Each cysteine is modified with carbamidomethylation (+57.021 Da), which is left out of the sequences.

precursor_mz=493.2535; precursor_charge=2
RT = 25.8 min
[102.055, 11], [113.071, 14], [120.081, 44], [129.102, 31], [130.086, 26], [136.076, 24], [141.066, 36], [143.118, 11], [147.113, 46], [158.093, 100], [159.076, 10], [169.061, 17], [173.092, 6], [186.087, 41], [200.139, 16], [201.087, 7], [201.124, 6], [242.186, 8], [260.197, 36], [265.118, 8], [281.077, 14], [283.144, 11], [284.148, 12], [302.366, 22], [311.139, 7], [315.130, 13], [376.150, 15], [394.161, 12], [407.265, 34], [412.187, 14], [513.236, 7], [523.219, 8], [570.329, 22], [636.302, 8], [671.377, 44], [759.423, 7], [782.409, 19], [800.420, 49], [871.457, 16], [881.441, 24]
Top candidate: NAETYFLK
Chance of being right: 0.99
Modifications: none; Elemental formula: C46H68N10O14; Calculated mass: 984.4916 Da; Bonds covered: 7 of 7; From protein: Fimbrial biogenesis and twitching motility protein PilF (lpg1546, Q5ZV94); Residues: 127-134; Observed mass: 984.492 Da
Assignments:
| m/z | ion |
|---|---|
| 158.093 | a2 |
| 800.420 | y6 |
| 147.113 | y1 |
| 671.377 | y5 |
| 120.081 | imm. F |
| 186.087 | b2 |
| 260.197 | y2 |
| 407.265 | y3 |
| 129.102 | y1-H2O |
| 130.086 | y1-NH3 |
| 136.076 | imm. Y |
| 570.329 | y4 |
| 782.409 | y6-H2O |
| 169.061 | b2-NH3 |
| 871.457 | y7 |
| 376.150 | internal-ETY-H2O |
| 412.187 | internal-TYF |
| 315.130 | b3 |
| 394.161 | internal-ETY |
| 102.055 | imm. E |
| 283.144 | internal-YF-CO |
| 265.118 | internal-TY |
| 242.186 | y2-H2O |
| 311.139 | internal-YF |
| 201.087 | internal-AE |
| 173.092 | internal-AE-CO |

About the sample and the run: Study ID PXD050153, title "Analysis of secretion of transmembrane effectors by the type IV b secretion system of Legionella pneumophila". The sample was taken from Legionella pneumophila. The sample was digested using trypsin. The instrument was Q Exactive, and the fragmentation method was HCD.